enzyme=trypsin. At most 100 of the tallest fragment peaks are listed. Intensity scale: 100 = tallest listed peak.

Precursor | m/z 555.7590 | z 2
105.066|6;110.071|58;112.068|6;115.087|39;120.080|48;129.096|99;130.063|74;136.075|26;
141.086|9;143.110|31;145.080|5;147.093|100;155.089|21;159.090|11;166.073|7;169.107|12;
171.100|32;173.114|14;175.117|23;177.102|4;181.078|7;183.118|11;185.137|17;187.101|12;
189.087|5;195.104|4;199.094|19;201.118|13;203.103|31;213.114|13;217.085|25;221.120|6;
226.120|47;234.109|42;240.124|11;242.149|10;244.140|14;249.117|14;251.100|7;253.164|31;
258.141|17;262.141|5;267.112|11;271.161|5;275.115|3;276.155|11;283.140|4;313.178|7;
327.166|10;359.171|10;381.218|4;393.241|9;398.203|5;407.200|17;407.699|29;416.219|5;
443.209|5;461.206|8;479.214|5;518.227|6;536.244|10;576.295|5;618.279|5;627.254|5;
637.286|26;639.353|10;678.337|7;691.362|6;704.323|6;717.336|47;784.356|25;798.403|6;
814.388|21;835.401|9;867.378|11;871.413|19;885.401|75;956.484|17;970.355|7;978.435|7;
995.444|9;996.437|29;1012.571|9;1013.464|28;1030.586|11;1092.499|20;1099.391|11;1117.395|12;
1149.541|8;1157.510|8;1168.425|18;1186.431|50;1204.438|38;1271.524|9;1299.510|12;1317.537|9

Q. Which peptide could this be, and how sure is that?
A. PQTFTEMEK
ID confidence: confident, 99%

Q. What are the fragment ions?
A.
276.16  y2 +EK
407.20  y3 +M
536.24  y4 +E
637.29  y5 +T
784.36  y6 +F
885.40  y7 +T
443.21  y7++
1013.46  y8 +Q
226.12  b2 +PQ
327.17  b3 +T
704.32  b6 +FTE
258.14  y2-H2O
518.23  y4-H2O
867.38  y7-H2O
995.44  y8-H2O
996.44  y8-NH3
479.21  int(TFTE)
120.08  imm. F

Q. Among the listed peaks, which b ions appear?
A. b2, b3 and b6.